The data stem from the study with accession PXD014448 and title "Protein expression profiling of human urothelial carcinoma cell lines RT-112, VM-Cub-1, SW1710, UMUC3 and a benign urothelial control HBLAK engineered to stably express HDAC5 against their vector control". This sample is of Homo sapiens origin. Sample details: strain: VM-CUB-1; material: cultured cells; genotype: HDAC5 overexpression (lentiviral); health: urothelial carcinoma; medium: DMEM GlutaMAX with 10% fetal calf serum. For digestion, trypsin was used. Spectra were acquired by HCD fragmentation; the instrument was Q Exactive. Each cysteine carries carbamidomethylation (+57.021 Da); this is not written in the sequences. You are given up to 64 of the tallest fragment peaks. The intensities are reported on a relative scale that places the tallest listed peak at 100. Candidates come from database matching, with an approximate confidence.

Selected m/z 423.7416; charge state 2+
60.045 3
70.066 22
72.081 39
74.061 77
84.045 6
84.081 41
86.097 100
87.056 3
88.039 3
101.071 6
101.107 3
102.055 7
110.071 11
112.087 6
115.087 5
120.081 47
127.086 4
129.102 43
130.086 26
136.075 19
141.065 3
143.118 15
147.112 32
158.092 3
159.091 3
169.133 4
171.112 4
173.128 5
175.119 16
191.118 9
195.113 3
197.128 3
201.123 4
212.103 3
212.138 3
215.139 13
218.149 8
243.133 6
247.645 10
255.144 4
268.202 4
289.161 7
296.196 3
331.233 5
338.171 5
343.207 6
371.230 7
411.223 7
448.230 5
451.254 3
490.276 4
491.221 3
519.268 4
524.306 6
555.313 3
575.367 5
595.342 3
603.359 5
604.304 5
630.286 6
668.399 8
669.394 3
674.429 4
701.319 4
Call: KDLVM(+15.99)PK
Reliability: weak
Assignments:
70.066  immonium P
72.081  immonium V
84.081  immonium K-NH3
86.097  immonium L/I
88.039  immonium D
101.107  a1
129.102  y1-H2O
130.086  y1-NH3
147.112  y1
490.276  y4
603.359  y5